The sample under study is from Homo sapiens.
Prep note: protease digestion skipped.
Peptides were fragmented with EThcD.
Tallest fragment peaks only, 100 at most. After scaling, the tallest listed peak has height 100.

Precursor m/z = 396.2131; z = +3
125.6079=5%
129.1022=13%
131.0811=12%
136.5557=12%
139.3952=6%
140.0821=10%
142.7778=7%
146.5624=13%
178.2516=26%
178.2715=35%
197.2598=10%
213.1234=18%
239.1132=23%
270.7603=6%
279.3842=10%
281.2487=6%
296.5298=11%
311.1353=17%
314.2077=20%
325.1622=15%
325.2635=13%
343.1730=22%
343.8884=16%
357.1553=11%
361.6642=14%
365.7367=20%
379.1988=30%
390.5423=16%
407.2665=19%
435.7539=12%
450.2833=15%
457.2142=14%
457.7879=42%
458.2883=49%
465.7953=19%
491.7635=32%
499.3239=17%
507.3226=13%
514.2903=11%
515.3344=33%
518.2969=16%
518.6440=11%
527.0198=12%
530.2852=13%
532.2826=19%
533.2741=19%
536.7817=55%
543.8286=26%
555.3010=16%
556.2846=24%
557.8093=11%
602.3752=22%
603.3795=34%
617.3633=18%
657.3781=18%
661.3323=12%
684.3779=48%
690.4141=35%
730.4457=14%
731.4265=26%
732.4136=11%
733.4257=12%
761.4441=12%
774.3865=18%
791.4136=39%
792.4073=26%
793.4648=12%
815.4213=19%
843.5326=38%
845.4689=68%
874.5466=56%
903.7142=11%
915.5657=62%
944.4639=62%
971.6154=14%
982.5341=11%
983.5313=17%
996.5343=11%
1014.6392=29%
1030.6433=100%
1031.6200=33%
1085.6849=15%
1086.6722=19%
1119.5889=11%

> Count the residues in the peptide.
Number of residues: 10.

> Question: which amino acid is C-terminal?
Leucine or isoleucine (L/I).

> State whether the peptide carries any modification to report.
No.

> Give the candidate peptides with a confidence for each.
HTSNVKMEKL
How sure: 0.99

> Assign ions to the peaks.
z6 = 731.4265 | z7 +N = 845.4689 | b2 +HT = 239.1132 | c3 +HTS = 343.1730 | c4 +N = 457.2142 | c5 +V = 556.2846 | c6 +K = 684.3779 | c7 +M = 815.4213 | c8 +E = 944.4639 | c9^2+ +K = 536.7817 | parent-NH3^3+ = 390.5423

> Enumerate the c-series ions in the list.
c3, c4, c5, c6, c7, c8 and c9.

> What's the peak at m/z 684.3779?
m/z 684.3779 corresponds to c6, i.e. the first 6 residues (HTSNVK), charge 1+.

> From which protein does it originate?
Pericentrin (PCNT, O95613), residues 3126 to 3135.